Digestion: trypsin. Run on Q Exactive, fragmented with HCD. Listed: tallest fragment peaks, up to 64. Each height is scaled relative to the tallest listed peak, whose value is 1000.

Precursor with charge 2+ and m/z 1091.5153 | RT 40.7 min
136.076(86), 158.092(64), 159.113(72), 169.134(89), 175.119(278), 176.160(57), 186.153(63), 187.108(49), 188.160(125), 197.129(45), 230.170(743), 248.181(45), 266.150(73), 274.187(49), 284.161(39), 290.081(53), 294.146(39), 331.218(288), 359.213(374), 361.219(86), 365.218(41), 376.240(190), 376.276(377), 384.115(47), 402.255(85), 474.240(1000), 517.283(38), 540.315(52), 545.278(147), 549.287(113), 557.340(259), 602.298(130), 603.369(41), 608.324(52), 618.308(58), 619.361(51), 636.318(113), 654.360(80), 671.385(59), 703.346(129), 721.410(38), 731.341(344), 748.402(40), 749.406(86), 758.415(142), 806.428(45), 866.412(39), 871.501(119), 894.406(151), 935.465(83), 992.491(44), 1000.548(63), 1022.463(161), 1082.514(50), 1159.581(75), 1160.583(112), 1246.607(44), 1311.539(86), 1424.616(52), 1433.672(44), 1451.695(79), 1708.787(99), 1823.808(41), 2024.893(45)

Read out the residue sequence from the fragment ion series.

From precursor m/z 1091.5153 and charge 2+, the neutral mass comes to 2181.016 Da.

In the y series, reading runs from the C-terminus and begins at water plus a proton (19.018):
y1 175.119: +156.101 = R
y2 274.187: +99.068 = V
y3 361.219: +87.032 = S
y5 557.340: +196.121 = perhaps P + V (order unknown)
y6 671.385: +114.045 = N
y7 758.415: +87.030 = S
y8 871.501: +113.086 = L/I
y9 1000.548: +129.047 = E
y10 1160.583: +160.035 = C(+57.02)
y12 1451.695: +291.112 = perhaps Q + Y (order unknown)
y ion 1708.787: +257.092 = perhaps C(+57.02) + P, or E + Q (order unknown)
y ion 1823.808: +115.021 = D
What is left from the last y ion to MH+: 358.22 = E with the terminal +229.16

b-ion ladder, read starting at the N-terminus, from a single proton (1.007):
b1 359.213: +358.206 = E with the terminal +229.16
b2 474.240: +115.027 = D
b3 545.278: +71.038 = A
b4 602.298: +57.020 = G
b5 731.341: +129.043 = E
b6 894.406: +163.065 = Y
b7 1022.463: +128.057 = Q
b9 1311.539: +289.076 = perhaps C(+57.02) + E (order unknown)
b10 1424.616: +113.077 = L/I

That gives (+229.16)-EDAGEYQC(+57.02)ELSN<gap 196.121>SVR; these steps do not settle the rest. Read L as L or I.

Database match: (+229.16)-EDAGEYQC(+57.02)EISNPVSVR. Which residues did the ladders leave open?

The gap of 196.121 is PV, calculated 196.121.
The peptide's calculated mass is 2181.021 Da.

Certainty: 99%
Interpreted peaks:
immonium Y: 136.076
y1-17: 158.092
internal VS-28: 159.113
internal PV-28: 169.134
y1: 175.119
internal VS: 187.108
internal PV: 197.129
whole tag: 230.170
internal PVS-18: 266.150
y2: 274.187
internal PVS: 284.161
internal C(+57.02)E: 290.081
a1: 331.218
b1: 359.213
y3: 361.219
b2: 474.240
a3: 517.283
y5-17: 540.315
b3: 545.278
y5: 557.340
b4: 602.298
y6-17: 654.360
y6: 671.385
a5: 703.346
b5: 731.341
y7: 758.415
a6: 866.412
y8: 871.501
b6: 894.406
y9: 1000.548
b7: 1022.463
parent-18^2: 1082.514
y10: 1160.583
b9: 1311.539
b10: 1424.616
y12: 1451.695
y15: 1708.787
y16: 1823.808